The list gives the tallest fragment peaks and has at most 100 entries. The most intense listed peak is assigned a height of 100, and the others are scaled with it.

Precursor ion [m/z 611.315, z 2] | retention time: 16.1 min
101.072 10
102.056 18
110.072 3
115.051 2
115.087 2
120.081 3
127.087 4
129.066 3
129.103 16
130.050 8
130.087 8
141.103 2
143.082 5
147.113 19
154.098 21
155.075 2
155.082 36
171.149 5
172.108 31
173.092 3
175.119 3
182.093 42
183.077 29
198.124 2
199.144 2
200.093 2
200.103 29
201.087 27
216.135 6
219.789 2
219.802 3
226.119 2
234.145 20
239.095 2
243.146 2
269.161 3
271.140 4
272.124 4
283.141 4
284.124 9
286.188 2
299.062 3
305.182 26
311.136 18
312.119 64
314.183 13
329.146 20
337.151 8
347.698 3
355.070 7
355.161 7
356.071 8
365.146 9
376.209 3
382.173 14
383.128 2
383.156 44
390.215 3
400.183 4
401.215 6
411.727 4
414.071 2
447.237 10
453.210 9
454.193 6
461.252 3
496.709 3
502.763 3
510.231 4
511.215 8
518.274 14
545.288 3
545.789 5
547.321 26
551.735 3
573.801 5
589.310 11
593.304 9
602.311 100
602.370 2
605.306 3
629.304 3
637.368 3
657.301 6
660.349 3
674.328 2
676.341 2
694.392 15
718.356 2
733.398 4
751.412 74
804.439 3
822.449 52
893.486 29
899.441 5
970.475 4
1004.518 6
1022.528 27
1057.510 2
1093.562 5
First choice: QAEAAGFK(gg)ASK (prob. 0.99)
Modifications: a diglycine remnant of ubiquitin on K8 | Calculated mass: 1220.6149 Da | Cleavages seen: 10 of 10 | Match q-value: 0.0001 | From protein: Intraflagellar transport protein 56 (IFT56, A0AVF1) | Position in protein: 109-119 | Taxon: Homo sapiens
Peak identities: 147.11 [y1] | 234.15 [y2] | 305.18 [y3] | 547.32 [y4] | 694.39 [y5] | 347.70 [y5^2] | 751.41 [y6] | 376.21 [y6^2] | 822.45 [y7] | 411.73 [y7^2] | 893.49 [y8] | 1022.53 [y9] | 1093.56 [y10] | 200.10 [b2] | 329.15 [b3] | 400.18 [b4] | 129.10 [y1-18] | 130.09 [y1-17] | 216.14 [y2-18] | 733.40 [y6-18] | 804.44 [y7-18] | 1004.52 [y9-18] | 502.76 [y9-18^2] | 182.09 [b2-18] | 183.08 [b2-17] | 311.14 [b3-18] | 312.12 [b3-17] | 382.17 [b4-18] | 383.16 [b4-17] | 453.21 [b5-18] | 454.19 [b5-17] | 510.23 [b6-18] | 511.22 [b6-17] | 657.30 [b7-18] | 899.44 [b8-18] | 970.48 [b9-18] | 1057.51 [b10-18] | 101.07 [a1] | 172.11 [a2] | 602.31 [precursor-18^2] | 115.09 [int(AA-28)] | 129.07 [int(AG)] | 143.08 [int(AA)] | 173.09 [int(AE-28)] | 201.09 [int(AE)] | 272.12 [int(AEA)] | 286.19 [int(K(gg)A-28)] | 314.18 [int(K(gg)A)] | 390.22 [int(FK(gg))] | 401.22 [int(K(gg)AS)] | 447.24 [int(GFK(gg))] | 461.25 [int(FK(gg)A)] | 518.27 [int(AGFK(gg))] | 102.06 [imm(E)] | 120.08 [imm(F)]

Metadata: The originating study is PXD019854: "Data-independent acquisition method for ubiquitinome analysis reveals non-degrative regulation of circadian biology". organism=Homo sapiens. Protein cleavage by trypsin. Mass spectrometer Q Exactive, fragmentation HCD.